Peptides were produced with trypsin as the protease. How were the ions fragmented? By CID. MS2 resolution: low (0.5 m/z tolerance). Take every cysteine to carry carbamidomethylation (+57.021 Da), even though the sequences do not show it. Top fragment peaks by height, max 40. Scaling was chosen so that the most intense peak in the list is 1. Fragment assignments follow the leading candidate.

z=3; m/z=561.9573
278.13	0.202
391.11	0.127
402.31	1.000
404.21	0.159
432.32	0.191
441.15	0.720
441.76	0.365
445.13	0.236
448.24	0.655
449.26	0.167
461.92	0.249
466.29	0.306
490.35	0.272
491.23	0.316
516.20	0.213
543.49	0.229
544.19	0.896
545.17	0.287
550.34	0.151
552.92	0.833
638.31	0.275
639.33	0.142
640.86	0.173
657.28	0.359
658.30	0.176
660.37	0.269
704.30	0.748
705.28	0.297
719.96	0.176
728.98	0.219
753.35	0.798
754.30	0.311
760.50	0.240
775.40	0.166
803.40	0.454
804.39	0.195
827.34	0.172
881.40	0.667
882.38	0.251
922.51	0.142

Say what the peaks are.
- b7^2, 402.31
- y7, 753.35
- b6, 704.30
- y8^2, 441.15
- y8, 881.40
- b7, 803.40
- y5, 491.23
- y7 iso1, 754.30
- b8^2, 466.29
- b6 iso1, 705.28
- y6, 638.31
- b12-H2O^2, 660.37
- y8 iso1, 882.38
- b14-H2O^2, 760.50
- y13^2, 728.98
- b7 iso1, 804.39
- y8-H2O^2, 432.32
- b13^2 or y13-H2O^2, 719.96
- b11^2, 640.86
- y4, 404.21
- y6 iso1, 639.33

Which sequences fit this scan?
VQISEFVQDFSGTVK, 0.99

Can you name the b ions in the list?
b6, b7, b8 and b11.

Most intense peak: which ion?
m/z 402.31 represents b7^2, namely the first 7 residues (VQISEFV), charge 2+.

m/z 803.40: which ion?
Peak at m/z 803.40, assigned b7: the first 7 residues (VQISEFV), charge 1+.

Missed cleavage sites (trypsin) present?
The peptide contains none.